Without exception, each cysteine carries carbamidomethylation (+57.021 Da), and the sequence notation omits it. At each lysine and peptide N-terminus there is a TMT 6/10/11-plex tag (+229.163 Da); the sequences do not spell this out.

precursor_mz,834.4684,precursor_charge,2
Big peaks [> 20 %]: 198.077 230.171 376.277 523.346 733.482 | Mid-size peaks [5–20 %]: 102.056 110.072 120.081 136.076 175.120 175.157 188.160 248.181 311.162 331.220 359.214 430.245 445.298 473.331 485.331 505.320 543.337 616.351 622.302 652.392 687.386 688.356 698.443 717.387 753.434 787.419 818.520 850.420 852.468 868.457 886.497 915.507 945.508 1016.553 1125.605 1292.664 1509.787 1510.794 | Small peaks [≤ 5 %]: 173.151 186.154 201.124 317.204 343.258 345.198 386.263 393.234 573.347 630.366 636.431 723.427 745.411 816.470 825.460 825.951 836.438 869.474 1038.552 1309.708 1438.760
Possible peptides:
- EALSSVEAFEK	0.99
Mods: only the fixed ones
Elemental formula: C69[13C]8H124N14[15N]2O24
Mass error: +2.3 ppm
Intensity explained: 45%
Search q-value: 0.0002
Protein match: Trafficking protein particle complex subunit 10 (TRAPPC10, P48553)
Protein's organism: Homo sapiens
Explained peaks:
y1 +K 376.277
y2 +E 505.320
y3 +F 652.392
y4 +A 723.427
y5 +E 852.468
y7 +SV 1038.552
y8 +S 1125.605
y10 +AL 1309.708
b1 +E 359.214
b2 +A 430.245
b3 +L 543.337
b4 +S 630.366
b5 +S 717.387
b6 +V 816.470
b7 +E 945.508
b8 +A 1016.553
b10 +FE 1292.664
a1 331.220
prec-H2O++ 825.460
prec-NH3++ 825.951
imm. E 102.056
imm. F 120.081
cleaved tag 230.171

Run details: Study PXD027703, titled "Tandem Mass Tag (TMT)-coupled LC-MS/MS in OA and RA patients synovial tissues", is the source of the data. The sample derives from Homo sapiens. Recorded for this sample: run type: fraction series; material: synovial tissue; mixed groups: rheumatoid arthritis pools and osteoarthritis pools; extract: high pH reversed-phase peptide fraction. Digestion was done with trypsin. The mass spectrometer used was Q Exactive, with HCD as the fragmentation method.